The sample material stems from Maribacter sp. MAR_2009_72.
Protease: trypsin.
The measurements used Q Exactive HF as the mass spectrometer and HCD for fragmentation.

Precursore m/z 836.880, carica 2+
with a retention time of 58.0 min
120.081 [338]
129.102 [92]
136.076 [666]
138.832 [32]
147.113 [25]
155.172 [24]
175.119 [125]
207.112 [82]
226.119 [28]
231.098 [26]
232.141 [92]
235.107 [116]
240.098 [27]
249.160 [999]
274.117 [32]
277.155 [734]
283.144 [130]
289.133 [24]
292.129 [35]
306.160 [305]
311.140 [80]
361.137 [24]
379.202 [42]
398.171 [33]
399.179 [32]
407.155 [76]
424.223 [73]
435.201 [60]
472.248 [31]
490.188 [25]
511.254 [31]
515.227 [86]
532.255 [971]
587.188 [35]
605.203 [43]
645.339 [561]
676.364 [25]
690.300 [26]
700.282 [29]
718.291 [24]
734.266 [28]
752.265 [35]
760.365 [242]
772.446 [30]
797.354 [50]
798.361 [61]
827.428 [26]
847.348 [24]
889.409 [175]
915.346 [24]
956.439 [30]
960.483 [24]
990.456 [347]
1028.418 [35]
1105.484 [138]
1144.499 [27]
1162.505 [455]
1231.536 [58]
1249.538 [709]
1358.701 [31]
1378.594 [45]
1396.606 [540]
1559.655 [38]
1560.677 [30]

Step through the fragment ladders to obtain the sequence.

Neutral precursor mass: 1671.745 Da, from m/z 836.880 at charge 2+.

y ladder, read from the C-terminal end, beginning with water plus a proton (19.018):
y1 175.119: +156.101 = R
y2 306.160: +131.041 = M
y3 435.201: +129.041 = E
y4 532.255: +97.054 = P
y5 645.339: +113.084 = L/I
y6 760.365: +115.026 = D
y7 889.409: +129.044 = E
y8 990.456: +101.047 = T
y9 1105.484: +115.028 = D
y10 1162.505: +57.021 = G
y11 1249.538: +87.033 = S
y12 1396.606: +147.068 = F
What is left from the last y ion to MH+: 276.15 = possibly L/I + Y

Here is the b series, read from the N-terminus and starting from a proton (1.007):
b2 277.155: +276.148 = possibly L/I + Y
b3 424.223: +147.068 = F
b4 511.254: +87.031 = S
b 1028.418: +517.164 = an unresolved gap

So far the sequence reads (276.148 Da)FSGDTEDLPEMR, with masses in place of the unread parts. Read L as L or I.

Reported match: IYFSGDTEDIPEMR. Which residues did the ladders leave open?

IY weighs 276.147, for the gap of 276.148.
The whole peptide comes to 1671.745 Da, against 1671.745 measured.

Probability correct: 99%
Matched peaks:
| m/z | ion |
|---|---|
| 175.12 | y1+ |
| 306.16 | y2+ |
| 435.20 | y3+ |
| 532.26 | y4+ |
| 645.34 | y5+ |
| 760.37 | y6+ |
| 889.41 | y7+ |
| 990.46 | y8+ |
| 1105.48 | y9+ |
| 1162.51 | y10+ |
| 1249.54 | y11+ |
| 1396.61 | y12+ |
| 277.16 | b2+ |
| 424.22 | b3+ |
| 511.25 | b4+ |
| 1028.42 | b9+ |
| 289.13 | y2-NH3+ |
| 515.23 | y4-NH3+ |
| 1144.50 | y10-H2O+ |
| 1231.54 | y11-H2O+ |
| 1378.59 | y12-H2O+ |
| 690.30 | y12-NH3++ |
| 249.16 | a2+ |
| 207.11 | internal FS-CO |
| 231.10 | internal TE |
| 235.11 | internal FS |
| 274.12 | internal FSG-H2O |
| 283.14 | internal YF-CO |
| 292.13 | internal FSG |
| 311.14 | internal YF |
| 361.14 | internal SGDT |
| 398.17 | internal YFS |
| 407.16 | internal FSGD |
| 120.08 | Imm-F |
| 136.08 | Imm-Y |